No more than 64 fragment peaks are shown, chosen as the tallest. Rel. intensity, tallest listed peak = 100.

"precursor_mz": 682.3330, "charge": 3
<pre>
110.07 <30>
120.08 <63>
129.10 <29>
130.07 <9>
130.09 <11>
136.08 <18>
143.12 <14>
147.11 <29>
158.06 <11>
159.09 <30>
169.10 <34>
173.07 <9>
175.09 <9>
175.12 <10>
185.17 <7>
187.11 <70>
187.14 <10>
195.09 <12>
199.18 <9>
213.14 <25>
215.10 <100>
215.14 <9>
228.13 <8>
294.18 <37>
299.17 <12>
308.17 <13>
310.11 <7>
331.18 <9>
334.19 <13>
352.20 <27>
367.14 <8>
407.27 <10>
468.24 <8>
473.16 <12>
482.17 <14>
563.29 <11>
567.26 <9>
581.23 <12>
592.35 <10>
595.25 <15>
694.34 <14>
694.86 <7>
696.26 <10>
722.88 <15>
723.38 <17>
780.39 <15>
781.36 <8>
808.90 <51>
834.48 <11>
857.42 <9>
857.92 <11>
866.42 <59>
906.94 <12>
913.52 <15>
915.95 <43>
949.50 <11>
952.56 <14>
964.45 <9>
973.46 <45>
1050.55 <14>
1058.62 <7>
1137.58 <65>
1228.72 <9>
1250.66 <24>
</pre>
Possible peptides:
  VDVDGN[+0.9840]GHISTDELNALFK, probability 0.95
Calculated mass: 2043.9749 Da
Matched intensity: 67%
Cleavages seen: 15 of 18
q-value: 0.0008
Source protein: Plastin-2 (lcp1, Q6P698)
Location: 21-39
Species: Danio rerio
Neutral mass: 2043.977 Da
Stretches of unproven order: G7-H8, E13-L14, N15-A16
Fragment ions: immonium H at 110.07, immonium F at 120.08, y1-18 at 129.10, y1-17 at 130.09, y1 at 147.11, a2 at 187.11, internal GH at 195.09, b2 at 215.10, internal LN at 228.13, y2 at 294.18, internal LNA at 299.17, internal GHI at 308.17, internal N[+0.9840]GH at 310.11, internal GN[+0.9840]GH at 367.14, y3 at 407.27, y5 at 592.35, y13^2+ at 722.88, y13^2+ M+1 at 723.38, y14^2+ at 780.39, y15^2+ at 808.90, y7 at 834.48, y16-18^2+ at 857.42, y16-18^2+ M+1 at 857.92, y16^2+ at 866.42, y17-18^2+ at 906.94, y17^2+ at 915.95, y8 at 949.50, y18-18^2+ at 964.45, y18^2+ at 973.46, y9 at 1050.55, y10 at 1137.58, y11 at 1250.66

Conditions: The biological material was derived from Danio rerio. The sample: material: gastrointestinal tract. Proteolysis: trypsin. Instrument: Q Exactive HF, HCD.